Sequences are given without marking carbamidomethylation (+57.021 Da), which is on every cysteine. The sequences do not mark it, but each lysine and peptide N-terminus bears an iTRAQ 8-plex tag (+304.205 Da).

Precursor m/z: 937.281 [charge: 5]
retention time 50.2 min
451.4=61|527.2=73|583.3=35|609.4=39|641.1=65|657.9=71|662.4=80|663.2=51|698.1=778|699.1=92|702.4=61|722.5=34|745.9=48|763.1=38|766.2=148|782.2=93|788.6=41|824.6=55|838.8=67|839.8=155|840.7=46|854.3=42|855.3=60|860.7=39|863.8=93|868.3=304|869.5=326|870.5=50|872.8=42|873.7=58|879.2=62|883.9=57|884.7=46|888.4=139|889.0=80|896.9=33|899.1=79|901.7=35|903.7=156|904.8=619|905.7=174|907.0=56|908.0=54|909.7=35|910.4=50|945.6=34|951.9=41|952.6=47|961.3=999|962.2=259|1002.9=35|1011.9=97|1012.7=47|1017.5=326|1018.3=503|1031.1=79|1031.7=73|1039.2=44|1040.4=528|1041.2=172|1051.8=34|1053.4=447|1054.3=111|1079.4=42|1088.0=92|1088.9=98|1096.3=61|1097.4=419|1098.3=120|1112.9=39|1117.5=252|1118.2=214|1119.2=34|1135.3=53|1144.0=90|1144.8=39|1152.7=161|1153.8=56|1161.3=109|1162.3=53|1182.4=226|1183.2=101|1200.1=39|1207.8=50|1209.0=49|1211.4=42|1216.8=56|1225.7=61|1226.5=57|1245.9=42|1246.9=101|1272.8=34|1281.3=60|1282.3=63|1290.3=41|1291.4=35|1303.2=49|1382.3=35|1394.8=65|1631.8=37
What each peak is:
b(13)++ 961.3
b(8)++ 698.1
b(15)++ 1053.4
b(14)++ 1017.5
y(10)++ 868.3
b(16)++ 1117.5
b(17)++ 1182.4
b(12)++ 903.7
y(9)++ 839.8
y(8)++ 766.2
b(10)++ 782.2
b(7)++ 662.4
b(8) 1394.8
y(1) 451.4
b(19)++ 1303.2
Sequence: LEKGESAAPANEDIAEEQNGTANGFSETNSKEK, highly likely
Theoretical neutral mass: 4681.4030 Da
Bonds covered: 14 of 32
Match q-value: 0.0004
Measured neutral mass: 4681.369 Da
Residues the ladder does not order: L1-A7, P9-A10, N11-E12, Q18-N19, G20-N23, S26-E32

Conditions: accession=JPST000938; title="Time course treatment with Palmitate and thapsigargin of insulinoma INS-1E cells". Biological source: Rattus rattus. Experimental condition: material: INS-1E insulinoma cells; strain: INS-1E. Cleavage enzyme: trypsin. The instrument was LTQ Orbitrap Velos, and the fragmentation method was CID. MS2 resolution: low (0.5 m/z tolerance).